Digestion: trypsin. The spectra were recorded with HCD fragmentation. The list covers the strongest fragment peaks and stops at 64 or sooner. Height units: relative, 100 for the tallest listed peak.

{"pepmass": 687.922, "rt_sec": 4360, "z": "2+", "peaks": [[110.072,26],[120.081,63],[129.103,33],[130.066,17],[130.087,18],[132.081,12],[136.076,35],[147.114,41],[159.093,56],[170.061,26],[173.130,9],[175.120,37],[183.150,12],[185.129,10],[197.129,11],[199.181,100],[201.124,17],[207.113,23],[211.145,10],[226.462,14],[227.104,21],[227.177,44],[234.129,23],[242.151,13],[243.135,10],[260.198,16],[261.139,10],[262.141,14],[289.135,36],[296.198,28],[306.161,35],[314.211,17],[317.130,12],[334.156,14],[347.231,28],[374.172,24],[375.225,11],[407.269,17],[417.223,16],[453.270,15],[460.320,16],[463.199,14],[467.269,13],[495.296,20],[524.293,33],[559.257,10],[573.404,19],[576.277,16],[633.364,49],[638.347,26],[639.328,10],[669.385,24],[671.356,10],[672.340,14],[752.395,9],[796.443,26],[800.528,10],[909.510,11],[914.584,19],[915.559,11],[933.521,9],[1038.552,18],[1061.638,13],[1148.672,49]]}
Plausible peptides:
- ILSFNNLLISLK, 0.99
PTMs: none; Theoretical neutral mass: 1373.8282 Da; Matched intensity: 38%; Backbone bonds with an ion: 8 of 11; Observed mass: 1373.829 Da
Matched peaks: imm F (120.081) | y1-H2O (129.103) | y1-NH3 (130.087) | y1 (147.114) | a2 (199.181) | b2 (227.177) | y2 (260.198) | b3-H2O (296.198) | b3 (314.211) | y3 (347.231) | y4 (460.320) | SFNN internal (463.199) | y5 (573.404) | b6-H2O (671.356) | b6-NH3 (672.340) | y7 (800.528) | y9 (1061.638) | y10 (1148.672)